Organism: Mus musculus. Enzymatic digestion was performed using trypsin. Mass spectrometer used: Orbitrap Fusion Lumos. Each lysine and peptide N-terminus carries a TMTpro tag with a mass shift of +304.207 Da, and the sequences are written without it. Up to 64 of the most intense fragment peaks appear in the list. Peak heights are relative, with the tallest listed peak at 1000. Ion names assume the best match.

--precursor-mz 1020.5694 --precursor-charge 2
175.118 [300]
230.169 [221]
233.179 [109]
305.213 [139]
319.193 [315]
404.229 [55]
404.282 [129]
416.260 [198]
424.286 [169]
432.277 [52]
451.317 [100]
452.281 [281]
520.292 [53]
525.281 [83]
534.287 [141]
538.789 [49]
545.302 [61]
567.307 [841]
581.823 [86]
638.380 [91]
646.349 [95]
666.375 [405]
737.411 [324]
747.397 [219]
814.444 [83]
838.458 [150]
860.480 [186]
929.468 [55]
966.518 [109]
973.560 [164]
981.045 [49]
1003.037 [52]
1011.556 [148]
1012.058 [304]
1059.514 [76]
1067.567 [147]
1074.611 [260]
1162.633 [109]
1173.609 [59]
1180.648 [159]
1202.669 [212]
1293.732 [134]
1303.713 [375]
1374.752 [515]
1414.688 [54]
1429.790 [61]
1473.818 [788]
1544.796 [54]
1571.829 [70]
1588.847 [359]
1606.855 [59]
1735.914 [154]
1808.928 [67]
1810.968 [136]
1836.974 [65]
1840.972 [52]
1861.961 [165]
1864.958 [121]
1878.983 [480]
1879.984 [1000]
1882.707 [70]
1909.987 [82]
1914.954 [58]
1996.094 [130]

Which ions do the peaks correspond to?
y1+ +R: 175.118
y3+ +QL: 416.260
y4+ +E: 545.302
y5+ +T: 646.349
y6+ +T: 747.397
y7+ +L: 860.480
y8+ +L: 973.560
y9+ +T: 1074.611
y10+ +Q: 1202.669
y11+ +T: 1303.713
y12+ +A: 1374.752
y13+ +V: 1473.818
y14+ +D: 1588.847
b1+ +F: 452.281
b2+ +D: 567.307
b3+ +V: 666.375
b4+ +A: 737.411
b5+ +T: 838.458
b6+ +Q: 966.518
b7+ +T: 1067.567
b8+ +L: 1180.648
b9+ +L: 1293.732
y14-NH3+: 1571.829
b8-H2O+: 1162.633
b12-H2O+: 1606.855
b13-NH3+: 1735.914
a1+: 424.286
a3+: 638.380
precursor-H2O++: 1011.556
precursor-NH3++: 1012.058
intact tag: 305.213

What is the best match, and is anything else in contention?
#1 FDVATQTLLTTEQLR (prob. 99%)

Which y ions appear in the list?
y1, y3, y4, y5, y6, y7, y8, y9, y10, y11, y12, y13 and y14.

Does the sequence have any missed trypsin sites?
It has none.

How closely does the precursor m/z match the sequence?
m/z calculated: 1020.5685. Resulting error: +0.9 ppm.